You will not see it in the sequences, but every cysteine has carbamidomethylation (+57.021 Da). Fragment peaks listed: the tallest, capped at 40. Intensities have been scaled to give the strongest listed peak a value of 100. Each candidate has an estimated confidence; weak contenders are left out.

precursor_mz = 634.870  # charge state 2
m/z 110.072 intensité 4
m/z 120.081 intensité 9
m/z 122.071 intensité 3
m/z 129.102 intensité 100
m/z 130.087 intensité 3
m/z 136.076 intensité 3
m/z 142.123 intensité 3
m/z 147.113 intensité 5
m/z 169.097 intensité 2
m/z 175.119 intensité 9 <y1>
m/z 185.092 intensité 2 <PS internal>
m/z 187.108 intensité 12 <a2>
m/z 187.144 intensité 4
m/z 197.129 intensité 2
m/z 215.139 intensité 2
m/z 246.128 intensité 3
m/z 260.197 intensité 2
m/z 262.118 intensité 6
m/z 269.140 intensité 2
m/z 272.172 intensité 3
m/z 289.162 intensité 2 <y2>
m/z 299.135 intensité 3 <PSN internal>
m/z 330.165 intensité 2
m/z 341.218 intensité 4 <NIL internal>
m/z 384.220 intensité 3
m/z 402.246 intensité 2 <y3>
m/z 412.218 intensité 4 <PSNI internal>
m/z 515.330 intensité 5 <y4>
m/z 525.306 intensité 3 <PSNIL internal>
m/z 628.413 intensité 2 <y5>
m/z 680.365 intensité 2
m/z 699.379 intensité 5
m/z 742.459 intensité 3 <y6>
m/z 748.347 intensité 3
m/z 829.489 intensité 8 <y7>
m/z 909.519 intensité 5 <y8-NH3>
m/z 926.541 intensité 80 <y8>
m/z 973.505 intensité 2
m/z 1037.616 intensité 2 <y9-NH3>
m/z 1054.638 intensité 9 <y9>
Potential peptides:
- DVKPSNILINR (near certain)
Mods: none; Theoretical neutral mass: 1267.7248 Da; Bonds covered: 9 of 10; Measured neutral mass: 1267.725 Da; Order taken from the database: D1-V2

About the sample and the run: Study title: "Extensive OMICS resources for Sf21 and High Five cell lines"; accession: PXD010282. The study covers Spodoptera frugiperda and Trichoplusia ni. Sample conditions: strain: Sf21; material: cells; extract: tryptic peptides, high pH reversed-phase prefractionated; method: MaxQuant Andromeda peak list, HCD FTMS. The peptides come from proteins digested with trypsin. Multiply charged fragments may be listed at their singly charged m/z, since the data were charge-deconvoluted.